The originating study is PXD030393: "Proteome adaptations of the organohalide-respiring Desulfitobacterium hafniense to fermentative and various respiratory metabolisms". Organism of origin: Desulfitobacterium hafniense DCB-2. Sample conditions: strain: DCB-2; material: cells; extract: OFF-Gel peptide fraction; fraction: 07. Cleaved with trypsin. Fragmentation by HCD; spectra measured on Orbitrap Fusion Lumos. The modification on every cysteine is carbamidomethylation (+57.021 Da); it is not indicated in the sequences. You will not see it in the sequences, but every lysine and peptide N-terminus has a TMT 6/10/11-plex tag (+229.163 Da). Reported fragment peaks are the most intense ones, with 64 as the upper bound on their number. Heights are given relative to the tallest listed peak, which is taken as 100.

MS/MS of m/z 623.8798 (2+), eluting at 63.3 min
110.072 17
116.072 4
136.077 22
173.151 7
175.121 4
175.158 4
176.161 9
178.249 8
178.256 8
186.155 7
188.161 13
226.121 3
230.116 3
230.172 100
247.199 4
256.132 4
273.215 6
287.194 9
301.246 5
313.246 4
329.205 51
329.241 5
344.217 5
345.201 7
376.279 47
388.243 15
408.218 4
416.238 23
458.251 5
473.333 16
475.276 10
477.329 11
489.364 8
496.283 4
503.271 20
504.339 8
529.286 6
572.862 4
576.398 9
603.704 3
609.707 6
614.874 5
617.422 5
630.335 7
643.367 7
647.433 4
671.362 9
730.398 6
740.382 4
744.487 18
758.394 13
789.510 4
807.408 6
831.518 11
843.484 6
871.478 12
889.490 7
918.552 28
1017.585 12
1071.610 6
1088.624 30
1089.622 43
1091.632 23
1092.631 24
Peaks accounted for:
  376.279 y1+ +K
  489.364 y2+ +L
  576.398 y3+ +S
  647.433 y4+ +A
  744.487 y5+ +P
  831.518 y6+ +S
  287.194 b1+ +G
  416.238 b2+ +E
  503.271 b3+ +S
  671.362 b5+ +PA
  758.394 b6+ +S
  871.478 b7+ +L
  740.382 b6-H2O+
  388.243 a2+
  475.276 a3+
  643.367 a5+
  730.398 a6+
  843.484 a7+
  614.874 prec-H2O++
  256.132 SPA internal
  230.172 whole tag
Sequences that fit: {"GESPASLK": "99%"}
Modified residues: only the fixed ones
Formula: C49[13C]8H97N11[15N]2O17
Calculated mass: 1245.7334 Da
Mass error: +9.3 ppm
Intensity explained: 43%
Backbone bonds with an ion: 7 of 7
From protein: Uncharacterized protein (Dhaf_2879, B8FXI3)
Organism: Desulfitobacterium hafniense
Measured neutral mass: 1245.745 Da
Residues whose order the peaks leave open: none